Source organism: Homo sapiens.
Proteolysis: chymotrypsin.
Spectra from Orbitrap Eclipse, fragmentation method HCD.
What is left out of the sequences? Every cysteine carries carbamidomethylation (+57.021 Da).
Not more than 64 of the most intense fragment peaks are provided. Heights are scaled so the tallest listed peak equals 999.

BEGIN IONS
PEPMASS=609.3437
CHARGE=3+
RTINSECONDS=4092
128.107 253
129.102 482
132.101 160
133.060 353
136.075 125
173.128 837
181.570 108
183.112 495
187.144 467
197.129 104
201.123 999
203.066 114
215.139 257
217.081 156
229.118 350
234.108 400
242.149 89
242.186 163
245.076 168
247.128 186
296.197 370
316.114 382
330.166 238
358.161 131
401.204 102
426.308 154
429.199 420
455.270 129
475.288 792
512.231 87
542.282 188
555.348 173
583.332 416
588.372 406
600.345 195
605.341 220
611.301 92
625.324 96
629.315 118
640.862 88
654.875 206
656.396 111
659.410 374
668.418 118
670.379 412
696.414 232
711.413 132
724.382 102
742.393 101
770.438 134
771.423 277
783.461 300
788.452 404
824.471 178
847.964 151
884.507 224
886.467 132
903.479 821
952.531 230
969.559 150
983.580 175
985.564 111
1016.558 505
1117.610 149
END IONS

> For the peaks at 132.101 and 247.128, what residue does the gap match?
Gap of 115.027 observed, consistent with residue mass 115.027 for aspartate (D).

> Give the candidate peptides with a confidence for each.
RVAGAQIQGAKEVLASDL (confident)

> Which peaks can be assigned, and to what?
y1 = 132.10, y2-H2O = 229.12, y2 = 247.13, b5 = 455.27, b6 = 583.33, b12^2 = 605.34, b13^2 = 654.88, a7 = 668.42, b7 = 696.41, b14^2 = 711.41, b8 = 824.47, b17^2 = 847.96, b10 = 952.53